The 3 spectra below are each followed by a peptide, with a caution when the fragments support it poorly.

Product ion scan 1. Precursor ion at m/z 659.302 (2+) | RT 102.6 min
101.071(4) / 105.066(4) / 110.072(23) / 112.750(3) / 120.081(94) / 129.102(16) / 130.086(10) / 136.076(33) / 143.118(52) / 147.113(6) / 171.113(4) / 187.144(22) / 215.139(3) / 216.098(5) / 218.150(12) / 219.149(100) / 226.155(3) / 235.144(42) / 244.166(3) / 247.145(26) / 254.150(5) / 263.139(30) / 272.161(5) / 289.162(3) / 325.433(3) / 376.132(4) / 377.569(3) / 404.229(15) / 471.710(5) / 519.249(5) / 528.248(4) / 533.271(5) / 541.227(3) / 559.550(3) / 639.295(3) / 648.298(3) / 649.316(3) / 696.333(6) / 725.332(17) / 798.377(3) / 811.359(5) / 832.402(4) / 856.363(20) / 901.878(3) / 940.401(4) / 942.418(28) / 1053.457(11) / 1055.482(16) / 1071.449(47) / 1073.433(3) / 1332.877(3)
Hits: {"FVSQC[+57.0215]YEWAK": 0.99}
Protein match: Superoxide dismutase [Fe] (sodB, P43312) | Position in protein: 185-194 | Peptide ends: one end was not made by the enzyme | Order not shown by the fragments: F1-V2, S3-Q4
What each peak is: 101.071 immonium Q, 120.081 immonium F, 129.102 y(1)-H2O+, 130.086 y(1)-NH3+, 136.076 immonium Y, 147.113 y(1)+, 216.098 SQ internal, 218.150 y(2)+, 219.149 a(2)+, 247.145 b(2)+, 404.229 y(3)+, 533.271 y(4)+, 696.333 y(5)+, 856.363 y(6)+, 1053.457 y(8)-H2O+, 1071.449 y(8)+

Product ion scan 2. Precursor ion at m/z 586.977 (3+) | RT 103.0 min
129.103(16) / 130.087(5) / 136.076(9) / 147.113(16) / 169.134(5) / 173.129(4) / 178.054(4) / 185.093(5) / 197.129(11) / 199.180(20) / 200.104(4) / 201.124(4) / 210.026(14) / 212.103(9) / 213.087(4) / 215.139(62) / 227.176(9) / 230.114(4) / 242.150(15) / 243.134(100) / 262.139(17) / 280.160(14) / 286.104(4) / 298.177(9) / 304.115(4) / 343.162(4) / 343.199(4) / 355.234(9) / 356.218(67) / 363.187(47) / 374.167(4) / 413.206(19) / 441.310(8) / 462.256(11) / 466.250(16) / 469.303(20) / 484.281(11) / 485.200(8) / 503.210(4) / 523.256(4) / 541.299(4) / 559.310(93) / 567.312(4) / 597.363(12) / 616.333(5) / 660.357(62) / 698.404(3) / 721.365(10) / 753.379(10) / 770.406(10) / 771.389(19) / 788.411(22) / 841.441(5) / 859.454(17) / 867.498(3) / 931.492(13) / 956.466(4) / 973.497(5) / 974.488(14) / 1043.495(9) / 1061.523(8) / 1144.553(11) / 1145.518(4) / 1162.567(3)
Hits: {"IEIIQTSN[+0.9840]AQTPVTDK": 0.60, "IEILQTSN[+0.9840]AQTPVTDK": 0.30}
Leucine and isoleucine cannot be told apart here.
What each peak is (first sequence): 129.103 y(1)-H2O+, 130.087 y(1)-NH3+, 147.113 y(1)+, 169.134 PV-CO internal, 173.129 VT-CO internal, 197.129 PV internal, 199.180 II-CO internal, 200.104 AQ internal, 201.124 VT internal, 212.103 QT-H2O internal, 215.139 a(2)+, 227.176 II internal, 230.114 QT internal, 242.150 IQ internal, 243.134 b(2)+, 262.139 y(2)+, 280.160 y(5)++, 286.104 TSN[+0.9840]-H2O internal, 298.177 TPV internal, 304.115 TSN[+0.9840] internal, 343.199 IQT internal, 355.234 IIQ internal, 356.218 b(3)+, 363.187 y(3)+, 413.206 PVTD internal, 441.310 a(4)+, 462.256 y(4)+, 469.303 b(4)+, 484.281 EIIQ internal, 541.299 y(5)-H2O+, 559.310 y(5)+, 597.363 b(5)+, 660.357 y(6)+, 698.404 b(6)+, 770.406 y(7)-H2O+, 771.389 y(7)-NH3+, 788.411 y(7)+, 841.441 y(8)-H2O+, 859.454 y(8)+, 956.466 y(9)-H2O+, 974.488 y(9)+, 1043.495 y(10)-H2O+, 1061.523 y(10)+, 1144.553 y(11)-H2O+, 1145.518 y(11)-NH3+, 1162.567 y(11)+

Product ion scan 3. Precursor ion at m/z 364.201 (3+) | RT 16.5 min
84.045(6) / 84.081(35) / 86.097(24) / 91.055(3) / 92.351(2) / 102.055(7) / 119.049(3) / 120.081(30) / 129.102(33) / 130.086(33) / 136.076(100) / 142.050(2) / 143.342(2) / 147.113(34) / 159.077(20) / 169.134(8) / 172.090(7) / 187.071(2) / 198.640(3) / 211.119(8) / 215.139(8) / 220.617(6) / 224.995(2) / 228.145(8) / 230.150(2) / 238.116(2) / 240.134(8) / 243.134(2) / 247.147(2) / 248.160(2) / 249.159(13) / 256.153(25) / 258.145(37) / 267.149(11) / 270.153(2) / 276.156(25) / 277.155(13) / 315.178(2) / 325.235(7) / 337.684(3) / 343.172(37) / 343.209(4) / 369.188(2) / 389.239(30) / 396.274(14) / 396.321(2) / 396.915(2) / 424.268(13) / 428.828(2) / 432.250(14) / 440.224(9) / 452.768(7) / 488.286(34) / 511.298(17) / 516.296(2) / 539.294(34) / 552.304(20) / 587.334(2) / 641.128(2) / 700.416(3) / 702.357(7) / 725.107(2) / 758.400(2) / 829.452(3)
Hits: {"N[+0.9840]ARPVYLEK": 0.99}
Protein match: Superoxide dismutase [Fe] (sodB, P43312) | Position in protein: 168-176 | Order not shown by the fragments: none
What each peak is: 84.045 immonium E-H2O, 84.081 immonium K-NH3, 86.097 immonium L/I, 102.055 immonium E, 129.102 y(1)-H2O+, 130.086 y(1)-NH3+, 136.076 immonium Y, 147.113 y(1)+, 159.077 a(2)+, 172.090 b(3)++, 187.071 b(2)+, 215.139 LE-CO internal, 220.617 b(4)++, 228.145 AR internal, 243.134 LE internal, 249.159 YL-CO internal, 258.145 y(2)-H2O+, 270.153 b(5)++, 276.156 y(2)+, 277.155 YL internal, 315.178 a(3)+, 343.172 b(3)+, 389.239 y(3)+, 424.268 ARPV internal, 440.224 b(4)+, 452.768 y(7)++, 488.286 y(8)++, 511.298 a(5)+, 516.296 RPVY internal, 539.294 b(5)+, 552.304 y(4)+, 702.357 b(6)+

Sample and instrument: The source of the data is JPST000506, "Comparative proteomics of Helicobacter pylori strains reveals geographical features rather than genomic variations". Sample conditions: organism: Helicobacter pylori. For digestion, trypsin was used.